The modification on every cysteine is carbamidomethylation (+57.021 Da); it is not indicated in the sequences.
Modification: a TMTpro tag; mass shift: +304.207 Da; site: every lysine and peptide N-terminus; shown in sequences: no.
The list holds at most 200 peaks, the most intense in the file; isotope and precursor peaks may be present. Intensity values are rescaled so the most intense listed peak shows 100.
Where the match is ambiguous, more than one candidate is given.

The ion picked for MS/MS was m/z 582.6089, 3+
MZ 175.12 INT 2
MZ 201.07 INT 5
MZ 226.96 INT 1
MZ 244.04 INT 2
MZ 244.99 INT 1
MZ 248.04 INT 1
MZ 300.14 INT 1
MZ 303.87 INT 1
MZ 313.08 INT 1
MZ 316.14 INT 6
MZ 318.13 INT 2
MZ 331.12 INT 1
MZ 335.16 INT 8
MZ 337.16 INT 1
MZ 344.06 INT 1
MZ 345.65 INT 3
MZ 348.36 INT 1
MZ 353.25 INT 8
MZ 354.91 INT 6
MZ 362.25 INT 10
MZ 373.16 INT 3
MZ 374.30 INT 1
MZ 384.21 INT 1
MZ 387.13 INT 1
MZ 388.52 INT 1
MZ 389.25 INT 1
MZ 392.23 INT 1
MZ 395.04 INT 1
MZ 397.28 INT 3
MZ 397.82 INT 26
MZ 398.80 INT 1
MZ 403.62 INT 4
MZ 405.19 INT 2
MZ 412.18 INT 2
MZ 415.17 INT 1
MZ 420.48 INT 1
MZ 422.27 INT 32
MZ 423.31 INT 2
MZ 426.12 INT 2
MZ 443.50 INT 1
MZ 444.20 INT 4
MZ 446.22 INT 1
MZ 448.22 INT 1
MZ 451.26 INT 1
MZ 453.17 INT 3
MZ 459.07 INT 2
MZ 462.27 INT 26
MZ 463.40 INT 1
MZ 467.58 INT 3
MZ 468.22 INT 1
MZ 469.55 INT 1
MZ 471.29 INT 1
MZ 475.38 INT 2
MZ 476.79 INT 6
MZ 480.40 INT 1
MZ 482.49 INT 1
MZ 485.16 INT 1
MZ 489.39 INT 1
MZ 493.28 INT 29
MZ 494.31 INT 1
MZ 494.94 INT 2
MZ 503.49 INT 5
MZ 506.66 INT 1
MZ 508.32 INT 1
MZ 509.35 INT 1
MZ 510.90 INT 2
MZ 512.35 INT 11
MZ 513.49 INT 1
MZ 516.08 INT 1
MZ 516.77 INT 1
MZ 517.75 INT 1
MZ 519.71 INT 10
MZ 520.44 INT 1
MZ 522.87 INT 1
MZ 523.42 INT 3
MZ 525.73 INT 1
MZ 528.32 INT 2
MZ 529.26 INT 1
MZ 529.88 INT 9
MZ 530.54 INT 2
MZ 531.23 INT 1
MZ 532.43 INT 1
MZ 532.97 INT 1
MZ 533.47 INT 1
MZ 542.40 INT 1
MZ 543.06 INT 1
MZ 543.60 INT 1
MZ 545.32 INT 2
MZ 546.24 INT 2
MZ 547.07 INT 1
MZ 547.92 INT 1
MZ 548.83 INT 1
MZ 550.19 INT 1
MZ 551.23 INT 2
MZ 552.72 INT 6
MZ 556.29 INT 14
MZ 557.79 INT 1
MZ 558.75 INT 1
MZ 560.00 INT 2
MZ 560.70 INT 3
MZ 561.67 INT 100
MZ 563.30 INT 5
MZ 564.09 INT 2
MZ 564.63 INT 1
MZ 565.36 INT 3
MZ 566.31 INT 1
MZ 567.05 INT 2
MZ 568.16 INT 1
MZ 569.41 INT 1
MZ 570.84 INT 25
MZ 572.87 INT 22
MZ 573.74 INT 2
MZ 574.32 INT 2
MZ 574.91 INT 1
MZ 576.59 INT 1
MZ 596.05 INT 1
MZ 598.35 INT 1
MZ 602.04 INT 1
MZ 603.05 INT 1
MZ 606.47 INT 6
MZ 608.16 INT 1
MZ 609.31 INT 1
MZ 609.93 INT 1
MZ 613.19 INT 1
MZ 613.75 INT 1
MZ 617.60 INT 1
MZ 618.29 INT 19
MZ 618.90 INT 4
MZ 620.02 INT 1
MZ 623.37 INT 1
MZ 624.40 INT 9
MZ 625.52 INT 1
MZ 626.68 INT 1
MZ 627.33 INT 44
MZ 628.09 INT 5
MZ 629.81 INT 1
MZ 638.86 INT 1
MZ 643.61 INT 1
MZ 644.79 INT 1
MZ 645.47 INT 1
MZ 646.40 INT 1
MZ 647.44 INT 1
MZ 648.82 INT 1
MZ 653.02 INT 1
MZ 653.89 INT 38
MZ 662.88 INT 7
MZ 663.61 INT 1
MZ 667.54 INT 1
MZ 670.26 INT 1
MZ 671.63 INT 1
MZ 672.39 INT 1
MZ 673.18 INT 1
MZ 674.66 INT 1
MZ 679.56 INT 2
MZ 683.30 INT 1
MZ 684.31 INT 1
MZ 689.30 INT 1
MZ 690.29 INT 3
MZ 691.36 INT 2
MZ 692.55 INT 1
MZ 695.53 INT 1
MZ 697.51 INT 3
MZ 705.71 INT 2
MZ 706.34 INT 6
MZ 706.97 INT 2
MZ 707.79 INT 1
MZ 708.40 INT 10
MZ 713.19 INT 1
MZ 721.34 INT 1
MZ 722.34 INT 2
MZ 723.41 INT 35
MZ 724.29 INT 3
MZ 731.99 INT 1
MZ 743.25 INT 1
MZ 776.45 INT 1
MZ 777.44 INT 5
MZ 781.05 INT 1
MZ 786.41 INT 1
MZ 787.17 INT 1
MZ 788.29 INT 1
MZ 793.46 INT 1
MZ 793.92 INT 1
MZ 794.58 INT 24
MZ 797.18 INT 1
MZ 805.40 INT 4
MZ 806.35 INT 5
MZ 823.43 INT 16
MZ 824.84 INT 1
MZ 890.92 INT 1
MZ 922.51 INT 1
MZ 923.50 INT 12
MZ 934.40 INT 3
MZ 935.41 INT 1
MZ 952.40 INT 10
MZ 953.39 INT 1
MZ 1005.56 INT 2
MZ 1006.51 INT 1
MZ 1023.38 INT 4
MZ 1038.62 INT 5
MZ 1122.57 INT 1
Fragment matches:
175.12: y1+ +R
335.16: y2+ +C
422.27: y3+ +S
493.28: y4+ +A
708.40: y6+ +QS
354.91: y6++
823.43: y7+ +D
412.18: y7++
952.40: y8+ +E
476.79: y8++
1023.38: y9+ +A
512.35: y9++
561.67: y10++ +V
523.42: b2+ +SM
624.40: b3+ +T
723.41: b4+ +V
362.25: b4++
794.58: b5+ +A
397.82: b5++
923.50: b6+ +E
462.27: b6++
1038.62: b7+ +D
519.71: b7++
627.33: b9++ +QS
662.88: b10++ +A
405.19: y3-NH3+
563.30: y5-NH3+
805.40: y7-H2O+
806.35: y7-NH3+
934.40: y8-H2O+
606.47: b3-H2O+
618.29: b9-H2O++
653.89: b10-H2O++
423.31: y3+ 13C
494.31: y4+ 13C
625.52: b3+ 13C
724.29: b4+ 13C
935.41: y8-H2O+ 13C
953.39: y8+ 13C
Sequence: SMTVAEDQSASCR (0.99)
Mods: only the fixed ones; Calculated mass: 1744.8045 Da; Intensity explained: 66%; Bond coverage: 10 of 12; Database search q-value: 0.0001; Measured neutral mass: 1744.805 Da; Order not fixed by the main ion series: S1-M2, Q8-S9

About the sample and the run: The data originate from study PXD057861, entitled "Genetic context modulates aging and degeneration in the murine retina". The sample comes from Mus musculus. Sample conditions: material: retina; mixed conditions: nine mouse strains at 4, 12 and 18 months, both sexes, plus pooled carrier channel. Cleaved with trypsin. Spectra were acquired by CID fragmentation; the instrument was Orbitrap Eclipse. Fragment masses are of low resolution, good to about 0.5 m/z.